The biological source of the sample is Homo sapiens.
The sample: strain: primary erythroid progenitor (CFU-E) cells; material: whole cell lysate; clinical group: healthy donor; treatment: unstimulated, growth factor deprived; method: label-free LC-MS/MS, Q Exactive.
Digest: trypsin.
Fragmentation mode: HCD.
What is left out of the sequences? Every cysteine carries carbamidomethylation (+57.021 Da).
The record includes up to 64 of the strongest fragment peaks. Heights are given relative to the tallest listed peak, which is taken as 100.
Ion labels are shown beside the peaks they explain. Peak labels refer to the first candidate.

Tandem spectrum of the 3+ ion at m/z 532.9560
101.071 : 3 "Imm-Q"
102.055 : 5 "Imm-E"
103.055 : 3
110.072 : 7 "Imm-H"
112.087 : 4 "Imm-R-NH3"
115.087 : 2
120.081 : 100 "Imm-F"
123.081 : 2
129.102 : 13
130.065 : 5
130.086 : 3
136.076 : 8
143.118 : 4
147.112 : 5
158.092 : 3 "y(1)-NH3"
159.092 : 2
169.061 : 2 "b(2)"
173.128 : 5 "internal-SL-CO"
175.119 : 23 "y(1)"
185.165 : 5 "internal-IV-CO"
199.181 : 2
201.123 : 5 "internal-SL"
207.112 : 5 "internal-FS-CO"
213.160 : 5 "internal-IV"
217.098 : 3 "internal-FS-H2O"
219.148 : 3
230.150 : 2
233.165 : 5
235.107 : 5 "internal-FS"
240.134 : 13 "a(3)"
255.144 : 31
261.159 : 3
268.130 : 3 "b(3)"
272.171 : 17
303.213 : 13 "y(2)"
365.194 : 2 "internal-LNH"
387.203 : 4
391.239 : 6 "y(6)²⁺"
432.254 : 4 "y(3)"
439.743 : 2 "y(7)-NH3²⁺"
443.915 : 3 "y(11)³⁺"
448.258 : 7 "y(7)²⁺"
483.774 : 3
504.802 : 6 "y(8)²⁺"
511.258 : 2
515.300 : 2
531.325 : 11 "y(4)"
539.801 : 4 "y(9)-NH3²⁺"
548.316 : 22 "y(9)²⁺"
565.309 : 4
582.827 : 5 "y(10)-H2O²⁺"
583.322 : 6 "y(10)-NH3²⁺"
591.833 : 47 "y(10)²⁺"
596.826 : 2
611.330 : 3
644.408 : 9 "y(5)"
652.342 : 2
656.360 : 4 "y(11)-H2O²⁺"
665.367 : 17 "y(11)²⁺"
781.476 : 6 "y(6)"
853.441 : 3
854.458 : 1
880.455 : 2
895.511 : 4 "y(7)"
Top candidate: (-17.03)-QGVFSSLNHIVEKR
Confidence: 99%
Monoisotopic mass: 1595.8420 Da | Error: +2.6 ppm | Explained intensity: 74% | Organism: Homo sapiens | Neutral mass: 1595.846 Da | Residues whose order the peaks leave open: Q1-G2